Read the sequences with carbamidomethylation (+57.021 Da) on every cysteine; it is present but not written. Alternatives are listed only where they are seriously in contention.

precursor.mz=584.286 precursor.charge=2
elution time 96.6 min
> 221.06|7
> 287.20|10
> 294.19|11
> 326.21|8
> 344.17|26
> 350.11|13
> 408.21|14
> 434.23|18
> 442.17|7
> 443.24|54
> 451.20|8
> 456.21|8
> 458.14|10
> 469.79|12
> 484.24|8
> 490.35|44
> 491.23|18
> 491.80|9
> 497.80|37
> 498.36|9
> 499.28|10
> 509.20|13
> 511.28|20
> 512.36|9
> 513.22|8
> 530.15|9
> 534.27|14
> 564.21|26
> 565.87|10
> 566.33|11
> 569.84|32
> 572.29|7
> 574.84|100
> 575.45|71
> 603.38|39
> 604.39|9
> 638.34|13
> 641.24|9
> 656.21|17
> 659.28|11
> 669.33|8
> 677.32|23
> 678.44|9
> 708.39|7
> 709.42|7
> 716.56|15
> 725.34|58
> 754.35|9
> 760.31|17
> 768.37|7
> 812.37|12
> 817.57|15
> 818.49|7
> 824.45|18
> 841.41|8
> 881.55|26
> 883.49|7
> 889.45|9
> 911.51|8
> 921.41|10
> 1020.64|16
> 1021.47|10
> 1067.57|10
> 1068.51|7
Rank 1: (ac)-MLGVSETFNK, very high
Modifications: acetylation on the N-terminus; Molecular formula: C51H82N12O17S; Calculated mass: 1166.5642 Da; Share of listed intensity explained: 40%; From protein: Glutathione transferase (AB1Y20_019016, A0AB34JQ96)
What each peak is: 287.20 = b2, 326.21 = b3-H2O, 344.17 = b3, 408.21 = y3, 443.24 = b4, 497.80 = y9²⁺, 509.20 = y4, 530.15 = b5, 574.84 = prec-H2O²⁺, 638.34 = y5, 641.24 = b6-H2O, 659.28 = b6, 708.39 = y6-NH3, 725.34 = y6, 760.31 = b7, 824.45 = y7, 881.55 = y8, 889.45 = b8-H2O

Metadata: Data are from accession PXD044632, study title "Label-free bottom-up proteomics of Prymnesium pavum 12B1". Source organism: Prymnesium parvum. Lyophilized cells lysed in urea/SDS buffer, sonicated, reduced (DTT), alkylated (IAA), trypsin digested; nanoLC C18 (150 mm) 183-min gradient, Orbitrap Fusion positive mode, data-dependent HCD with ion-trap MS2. Experimental condition: strain: 12B1; material: lyophilized cell pellet; extract: tryptic peptides (urea/SDS lysate). The sample was digested using trypsin. Instrument and fragmentation method: Orbitrap Fusion, CID. MS2 resolution: low (0.5 m/z tolerance).